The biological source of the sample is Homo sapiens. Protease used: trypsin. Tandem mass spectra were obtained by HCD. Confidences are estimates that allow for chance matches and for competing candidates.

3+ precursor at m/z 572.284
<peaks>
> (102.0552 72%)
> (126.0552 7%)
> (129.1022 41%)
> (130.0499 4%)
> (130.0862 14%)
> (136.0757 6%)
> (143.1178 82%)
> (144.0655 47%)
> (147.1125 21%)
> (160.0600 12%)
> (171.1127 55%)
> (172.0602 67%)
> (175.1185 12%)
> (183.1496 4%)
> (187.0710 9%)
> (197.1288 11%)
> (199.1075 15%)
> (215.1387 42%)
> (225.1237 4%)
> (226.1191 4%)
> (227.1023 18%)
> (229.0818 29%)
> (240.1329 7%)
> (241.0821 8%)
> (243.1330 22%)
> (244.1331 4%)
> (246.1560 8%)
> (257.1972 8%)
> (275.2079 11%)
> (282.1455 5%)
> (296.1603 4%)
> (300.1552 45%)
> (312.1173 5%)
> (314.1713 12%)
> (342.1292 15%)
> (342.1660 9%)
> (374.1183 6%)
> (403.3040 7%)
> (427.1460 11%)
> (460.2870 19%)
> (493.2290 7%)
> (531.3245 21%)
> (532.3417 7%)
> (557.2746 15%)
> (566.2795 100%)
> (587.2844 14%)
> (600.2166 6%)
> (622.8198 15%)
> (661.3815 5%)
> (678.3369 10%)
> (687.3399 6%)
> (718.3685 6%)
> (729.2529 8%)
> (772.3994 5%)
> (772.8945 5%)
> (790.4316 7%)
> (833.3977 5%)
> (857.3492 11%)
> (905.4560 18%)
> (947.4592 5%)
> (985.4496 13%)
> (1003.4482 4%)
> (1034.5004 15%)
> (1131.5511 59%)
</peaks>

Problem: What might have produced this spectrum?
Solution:
- (ac)-EGLELPEDEEEKKK (0.99)

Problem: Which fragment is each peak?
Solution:
102.0552 imm. E
129.1022 y(1)-18
130.0862 y(1)-17
143.1178 internal-GL-28
144.0655 a(1)
147.1125 y(1)
171.1127 internal-GL
172.0602 b(1)
199.1075 internal-PE-28
215.1387 internal-LE-28
225.1237 internal-LE-18
227.1023 internal-PE
229.0818 b(2)
243.1330 internal-LE
257.1972 y(2)-18
275.2079 y(2)
282.1455 internal-GLE-18
300.1552 internal-GLE
314.1713 a(3)
342.1292 internal-PED
342.1660 b(3)
374.1183 internal-EDE
403.3040 y(3)
532.3417 y(4)
557.2746 y(9)-18^2
566.2795 y(9)^2
600.2166 internal-PEDEE
622.8198 y(10)^2
661.3815 y(5)
678.3369 y(11)-18^2
687.3399 y(11)^2
729.2529 internal-PEDEEE
772.3994 y(13)^2
772.8945 y(13)^2 iso1
790.4316 y(6)
905.4560 y(7)
1034.5004 y(8)
1131.5511 y(9)

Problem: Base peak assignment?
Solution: m/z 566.2795 is assigned as y(9)^2, that is, the last 9 residues (PEDEEEKKK), charge 2+.